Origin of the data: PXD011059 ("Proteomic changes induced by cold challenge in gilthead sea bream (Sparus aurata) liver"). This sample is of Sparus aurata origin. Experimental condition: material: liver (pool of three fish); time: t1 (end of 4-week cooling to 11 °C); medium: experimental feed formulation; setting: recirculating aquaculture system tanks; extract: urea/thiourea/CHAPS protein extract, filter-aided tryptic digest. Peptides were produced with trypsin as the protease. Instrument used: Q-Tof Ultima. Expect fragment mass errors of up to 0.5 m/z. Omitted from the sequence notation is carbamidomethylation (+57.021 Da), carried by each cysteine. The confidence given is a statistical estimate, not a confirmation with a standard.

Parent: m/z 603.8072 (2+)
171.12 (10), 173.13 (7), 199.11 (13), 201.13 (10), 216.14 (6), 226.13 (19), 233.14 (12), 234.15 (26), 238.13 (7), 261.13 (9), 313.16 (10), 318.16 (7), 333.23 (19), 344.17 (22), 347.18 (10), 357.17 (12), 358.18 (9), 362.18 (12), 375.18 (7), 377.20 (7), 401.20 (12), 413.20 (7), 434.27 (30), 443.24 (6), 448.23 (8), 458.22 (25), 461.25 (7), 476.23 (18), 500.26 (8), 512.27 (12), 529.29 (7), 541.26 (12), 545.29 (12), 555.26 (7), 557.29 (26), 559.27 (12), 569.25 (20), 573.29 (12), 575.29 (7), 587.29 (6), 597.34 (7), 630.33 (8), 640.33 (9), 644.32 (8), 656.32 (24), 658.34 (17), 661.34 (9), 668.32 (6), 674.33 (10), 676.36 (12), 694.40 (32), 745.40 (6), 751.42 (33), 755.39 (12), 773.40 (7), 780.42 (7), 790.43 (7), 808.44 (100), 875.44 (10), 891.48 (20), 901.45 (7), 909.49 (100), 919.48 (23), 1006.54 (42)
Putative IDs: {"ISPTGGPYTVSK": 0.99}
Molecular formula: C54H87N13O18
Precursor error: -24.3 ppm
Cleavages seen: 9 of 11
Protein match: Dehydrogenase/reductase 9 (DHRS9, A0A671UUN0)
Protein's organism: Sparus aurata
Neutral mass: 1205.600 Da
Residues whose order the peaks leave open: I1-S2, S11-K12
Labelled peaks:
171.12 10 ?
173.13 7 a2
199.11 13 ?
201.13 10 b2
216.14 6 y2-H2O
226.13 19 ?
233.14 12 ?
234.15 26 y2
238.13 7 ?
261.13 9 ?
313.16 10 ?
318.16 7 ?
333.23 19 y3
344.17 22 ?
347.18 10 ?
357.17 12 ?
358.18 9 ?
362.18 12 ?
375.18 7 ?
377.20 7 ?
401.20 12 ?
413.20 7 ?
434.27 30 y4
443.24 6 ?
448.23 8 ?
458.22 25 ?
461.25 7 ?
476.23 18 ?
500.26 8 ?
512.27 12 ?
529.29 7 ?
541.26 12 ?
545.29 12 ?
555.26 7 ?
557.29 26 ?
559.27 12 ?
569.25 20 ?
573.29 12 ?
575.29 7 ?
587.29 6 ?
597.34 7 y5
630.33 8 ?
640.33 9 ?
644.32 8 ?
656.32 24 ?
658.34 17 ?
661.34 9 ?
668.32 6 ?
674.33 10 ?
676.36 12 y6-H2O
694.40 32 y6
745.40 6 a8
751.42 33 y7
755.39 12 b8-H2O
773.40 7 b8
780.42 7 ?
790.43 7 y8-H2O
808.44 100 y8
875.44 10 ?
891.48 20 y9-H2O
901.45 7 ?
909.49 100 y9
919.48 23 ?
1006.54 42 y10